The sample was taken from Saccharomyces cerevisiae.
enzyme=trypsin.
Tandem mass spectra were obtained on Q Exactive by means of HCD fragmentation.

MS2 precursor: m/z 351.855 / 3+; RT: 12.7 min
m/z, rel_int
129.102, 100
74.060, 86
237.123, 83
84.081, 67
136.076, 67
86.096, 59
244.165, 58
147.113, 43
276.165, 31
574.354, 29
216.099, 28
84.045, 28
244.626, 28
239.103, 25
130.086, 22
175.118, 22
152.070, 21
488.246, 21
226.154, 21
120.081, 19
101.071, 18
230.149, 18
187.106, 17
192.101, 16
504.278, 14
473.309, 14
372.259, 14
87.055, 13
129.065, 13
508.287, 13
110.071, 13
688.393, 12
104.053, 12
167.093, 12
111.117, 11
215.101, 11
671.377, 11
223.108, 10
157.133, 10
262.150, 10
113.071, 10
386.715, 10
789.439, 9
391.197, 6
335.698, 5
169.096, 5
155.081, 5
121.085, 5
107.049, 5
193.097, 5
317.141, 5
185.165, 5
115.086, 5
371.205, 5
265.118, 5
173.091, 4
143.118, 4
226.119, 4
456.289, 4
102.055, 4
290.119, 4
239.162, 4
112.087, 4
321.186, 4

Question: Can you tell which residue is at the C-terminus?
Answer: It is lysine (K).

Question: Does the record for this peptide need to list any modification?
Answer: None.

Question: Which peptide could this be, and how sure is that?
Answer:
* TYTNTTKPK (secure, 99%)

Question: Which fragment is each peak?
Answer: y1-H2O (129.102) | y1++ (74.060) | a2 (237.123) | immonium K-NH3 (84.081) | immonium Y (136.076) | y2 (244.165) | y1 (147.113) | y5 (574.354) | y1-NH3 (130.086) | y2-H2O (226.154) | y4 (473.309) | y3 (372.259) | immonium N (87.055) | y6 (688.393) | y6-NH3 (671.377) | y7-NH3++ (386.715) | y7 (789.439) | y6-H2O++ (335.698) | b2 (265.118) | y4-NH3 (456.289)

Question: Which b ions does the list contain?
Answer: b2.

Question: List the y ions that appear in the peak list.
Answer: y1, y2, y3, y4, y5, y6 and y7.

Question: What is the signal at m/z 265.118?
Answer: Assignment for m/z 265.118: b2, i.e. the first 2 residues (TY), charge 1+.

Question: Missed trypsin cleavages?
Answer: No.